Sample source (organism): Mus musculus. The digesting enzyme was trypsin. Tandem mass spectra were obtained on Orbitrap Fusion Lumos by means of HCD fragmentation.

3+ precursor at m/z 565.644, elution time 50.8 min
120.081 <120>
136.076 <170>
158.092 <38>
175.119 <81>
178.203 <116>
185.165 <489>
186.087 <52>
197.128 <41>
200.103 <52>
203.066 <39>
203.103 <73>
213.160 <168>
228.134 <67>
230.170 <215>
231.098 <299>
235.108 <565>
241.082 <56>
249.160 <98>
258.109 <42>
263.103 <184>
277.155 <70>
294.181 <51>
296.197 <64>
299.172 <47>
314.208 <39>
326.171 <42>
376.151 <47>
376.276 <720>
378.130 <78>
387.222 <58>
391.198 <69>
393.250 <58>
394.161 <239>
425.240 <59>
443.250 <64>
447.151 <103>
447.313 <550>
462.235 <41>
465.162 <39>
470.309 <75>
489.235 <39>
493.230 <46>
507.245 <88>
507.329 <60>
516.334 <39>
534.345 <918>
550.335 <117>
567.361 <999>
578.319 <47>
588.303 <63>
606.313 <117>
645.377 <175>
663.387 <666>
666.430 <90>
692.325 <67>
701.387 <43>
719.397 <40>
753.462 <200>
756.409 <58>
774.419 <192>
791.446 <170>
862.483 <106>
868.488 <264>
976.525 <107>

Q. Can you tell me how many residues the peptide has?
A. The peptide has 13 residues.

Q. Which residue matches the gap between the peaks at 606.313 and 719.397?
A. The gap equals 113.084 and corresponds to leucine or isoleucine (L/I), which has a residue mass of 113.084.

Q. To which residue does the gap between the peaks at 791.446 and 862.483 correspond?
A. The gap amounts to 71.037; the matching residue is alanine (A) at residue mass 71.037.

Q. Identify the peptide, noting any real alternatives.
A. VITEYLNAQESAK(tmt) (almost certain)

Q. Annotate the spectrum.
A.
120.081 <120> [?]
136.076 <170> [imm. Y]
158.092 <38> [int NA-CO]
175.119 <81> [?]
178.203 <116> [?]
185.165 <489> [a2+]
186.087 <52> [int NA]
197.128 <41> [?]
200.103 <52> [int AQ]
203.066 <39> [?]
203.103 <73> [int TE-CO]
213.160 <168> [b2+]
228.134 <67> [int LN]
230.170 <215> [whole tag]
231.098 <299> [int TE]
235.108 <565> [?]
241.082 <56> [?]
249.160 <98> [int YL-CO]
258.109 <42> [int QE]
263.103 <184> [?]
277.155 <70> [int YL]
294.181 <51> [?]
296.197 <64> [b3-H2O+]
299.172 <47> [int LNA]
314.208 <39> [b3+]
326.171 <42> [?]
376.151 <47> [int TEY-H2O]
376.276 <720> [y1+]
378.130 <78> [?]
387.222 <58> [y5-H2O++]
391.198 <69> [int YLN]
393.250 <58> [?]
394.161 <239> [int TEY]
425.240 <59> [b4-H2O+]
443.250 <64> [b4+]
447.151 <103> [?]
447.313 <550> [y2+]
462.235 <41> [int YLNA]
465.162 <39> [?]
470.309 <75> [?]
489.235 <39> [?]
493.230 <46> [?]
507.245 <88> [int ITEY]
507.329 <60> [?]
516.334 <39> [y3-H2O+]
534.345 <918> [y3+]
550.335 <117> [?]
567.361 <999> [?]
578.319 <47> [a5+]
588.303 <63> [b5-H2O+]
606.313 <117> [b5+]
645.377 <175> [y4-H2O+]
663.387 <666> [y4+]
666.430 <90> [?]
692.325 <67> [?]
701.387 <43> [b6-H2O+]
719.397 <40> [b6+]
753.462 <200> [?]
756.409 <58> [?]
774.419 <192> [y5-NH3+]
791.446 <170> [y5+]
862.483 <106> [y6+]
868.488 <264> [?]
976.525 <107> [y7+]